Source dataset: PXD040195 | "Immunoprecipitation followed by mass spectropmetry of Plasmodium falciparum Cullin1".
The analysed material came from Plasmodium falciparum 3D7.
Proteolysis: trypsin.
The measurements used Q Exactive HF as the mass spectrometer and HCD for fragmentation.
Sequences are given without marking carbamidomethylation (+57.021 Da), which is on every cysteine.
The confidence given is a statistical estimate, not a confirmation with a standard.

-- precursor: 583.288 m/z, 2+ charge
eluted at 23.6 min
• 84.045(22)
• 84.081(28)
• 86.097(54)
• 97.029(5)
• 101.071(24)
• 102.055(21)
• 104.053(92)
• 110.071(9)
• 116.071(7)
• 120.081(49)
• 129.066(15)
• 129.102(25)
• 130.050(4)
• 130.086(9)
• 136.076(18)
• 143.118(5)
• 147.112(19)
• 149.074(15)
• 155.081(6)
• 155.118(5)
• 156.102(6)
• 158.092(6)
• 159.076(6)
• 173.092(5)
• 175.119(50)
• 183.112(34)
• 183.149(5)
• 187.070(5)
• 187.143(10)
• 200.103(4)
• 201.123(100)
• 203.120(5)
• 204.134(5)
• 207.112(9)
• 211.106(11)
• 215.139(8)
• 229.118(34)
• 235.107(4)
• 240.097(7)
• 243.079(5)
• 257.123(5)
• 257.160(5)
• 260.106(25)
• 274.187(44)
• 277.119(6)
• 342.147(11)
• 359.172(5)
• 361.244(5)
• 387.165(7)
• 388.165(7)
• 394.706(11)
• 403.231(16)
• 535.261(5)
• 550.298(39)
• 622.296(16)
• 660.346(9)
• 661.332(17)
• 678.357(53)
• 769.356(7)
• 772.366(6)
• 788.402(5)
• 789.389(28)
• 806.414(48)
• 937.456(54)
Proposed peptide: EVMQQFEVR, 0.99
Molecular formula: C50H80N14O16S
Bonds covered: 7 of 8
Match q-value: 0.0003
Fragment matches: 84.045 [imm(E-H2O)], 101.071 [imm(Q)], 102.055 [a1], 104.053 [imm(M)], 120.081 [imm(F)], 158.092 [y1-NH3], 175.119 [y1], 201.123 [a2], 211.106 [b2-H2O], 229.118 [b2], 257.123 [QQ internal], 257.160 [y2-NH3], 260.106 [MQ internal], 274.187 [y2], 277.119 [FE internal], 342.147 [b3-H2O], 359.172 [VMQ internal], 388.165 [MQQ internal], 394.706 [y6-H2O^2], 403.231 [y3], 550.298 [y4], 660.346 [y5-H2O], 661.332 [y5-NH3], 678.357 [y5], 788.402 [y6-H2O], 789.389 [y6-NH3], 806.414 [y6], 937.456 [y7]